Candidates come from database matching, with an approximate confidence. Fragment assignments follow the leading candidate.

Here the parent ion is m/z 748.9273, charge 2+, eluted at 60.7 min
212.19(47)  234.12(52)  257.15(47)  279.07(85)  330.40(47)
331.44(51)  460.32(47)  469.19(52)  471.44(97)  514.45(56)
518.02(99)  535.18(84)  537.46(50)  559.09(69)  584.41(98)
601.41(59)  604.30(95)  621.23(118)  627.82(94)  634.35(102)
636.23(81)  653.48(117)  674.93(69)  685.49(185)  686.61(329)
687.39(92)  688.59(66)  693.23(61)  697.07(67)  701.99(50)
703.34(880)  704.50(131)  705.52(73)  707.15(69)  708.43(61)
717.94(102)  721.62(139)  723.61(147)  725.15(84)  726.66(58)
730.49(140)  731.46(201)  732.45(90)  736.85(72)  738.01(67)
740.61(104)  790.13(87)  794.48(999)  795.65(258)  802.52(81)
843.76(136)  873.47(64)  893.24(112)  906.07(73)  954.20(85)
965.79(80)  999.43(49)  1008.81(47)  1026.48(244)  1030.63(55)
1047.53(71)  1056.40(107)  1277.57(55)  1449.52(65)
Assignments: y5 at 471.44, y6 at 584.41, b6 at 604.30, b7-H2O at 685.49, b7 at 703.34, b7 isotope at 704.50, y8 at 794.48, y8 isotope at 795.65, b10 at 1026.48
Likeliest peptide: AGLFNTVPIIGQPVA, probability 90%
Mods: none
Theoretical neutral mass: 1495.8399 Da
Precursor mass error: +0.1 ppm
Bonds covered: 4 of 14
Peptide ends: one end was not made by the enzyme
Residues the ladder does not order: A1-T6, P8-I9, G11-A15

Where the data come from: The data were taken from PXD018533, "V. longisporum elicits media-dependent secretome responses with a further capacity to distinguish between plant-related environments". Material from Verticillium longisporum was analysed. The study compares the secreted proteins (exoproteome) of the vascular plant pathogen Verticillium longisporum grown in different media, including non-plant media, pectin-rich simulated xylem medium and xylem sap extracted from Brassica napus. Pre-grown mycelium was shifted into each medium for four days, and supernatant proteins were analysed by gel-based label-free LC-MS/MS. Sample details: strain: Vl43; material: culture supernatant (exoproteome); medium: simulated xylem medium; time: 4 days in test medium after 4 days pre-culture. The peptides result from digestion with trypsin. Measured on LTQ Orbitrap Velos (CID). Low-resolution MS/MS; allow 0.5 m/z on fragment masses.